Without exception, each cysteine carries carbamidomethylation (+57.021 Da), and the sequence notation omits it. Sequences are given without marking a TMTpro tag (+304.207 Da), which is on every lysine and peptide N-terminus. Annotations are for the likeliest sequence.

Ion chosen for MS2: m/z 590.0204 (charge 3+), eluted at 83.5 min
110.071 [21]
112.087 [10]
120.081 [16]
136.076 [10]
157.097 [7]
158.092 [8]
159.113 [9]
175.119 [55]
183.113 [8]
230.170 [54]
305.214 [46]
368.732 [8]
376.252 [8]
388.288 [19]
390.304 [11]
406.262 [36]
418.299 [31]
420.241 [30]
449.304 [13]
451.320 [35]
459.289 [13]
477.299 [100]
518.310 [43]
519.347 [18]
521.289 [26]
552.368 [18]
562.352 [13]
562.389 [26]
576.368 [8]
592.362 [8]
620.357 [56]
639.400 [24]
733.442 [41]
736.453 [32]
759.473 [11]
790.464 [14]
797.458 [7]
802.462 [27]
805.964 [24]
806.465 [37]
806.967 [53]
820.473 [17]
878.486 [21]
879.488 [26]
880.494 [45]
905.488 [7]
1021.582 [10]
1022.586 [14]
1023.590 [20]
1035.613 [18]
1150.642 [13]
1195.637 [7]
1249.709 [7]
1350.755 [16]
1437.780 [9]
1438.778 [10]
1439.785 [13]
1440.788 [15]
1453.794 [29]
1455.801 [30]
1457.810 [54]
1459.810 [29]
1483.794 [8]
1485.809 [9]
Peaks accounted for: 175.119 (y1+ +R), 368.732 (y3++ +KE), 1035.613 (y6+ +GLE), 518.310 (y6++), 1150.642 (y7+ +D), 1249.709 (y8+ +V), 1350.755 (y9+ +T), 418.299 (b1+ +L), 519.347 (b2+ +T), 733.442 (b4+ +VD), 790.464 (b5+ +G), 158.092 (y1-NH3+), 390.304 (a1+), 112.087 (imm. R-NH3), 305.214 (cleaved tag)
Top hit: LTVDGLEKER, probability 99%
Modifications: only the fixed ones
Molecular formula: C65[13C]14H136N16[15N]4O24
Mass error: +0.4 ppm
Intensity explained: 23%
Cleavages seen: 7 of 9
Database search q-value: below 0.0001
Protein match: Microtubule-associated protein RP/EB family member 3 (MAPRE3, Q9UPY8)
Species: Homo sapiens
Measured neutral mass: 1767.039 Da
Residues the ladder does not order: L6-E7, K8-E9

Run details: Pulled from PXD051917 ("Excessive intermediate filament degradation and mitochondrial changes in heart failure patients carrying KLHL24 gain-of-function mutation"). Biological source: Homo sapiens. The protease used was trypsin. Spectra were acquired by HCD fragmentation; the instrument was Orbitrap Exploris 480.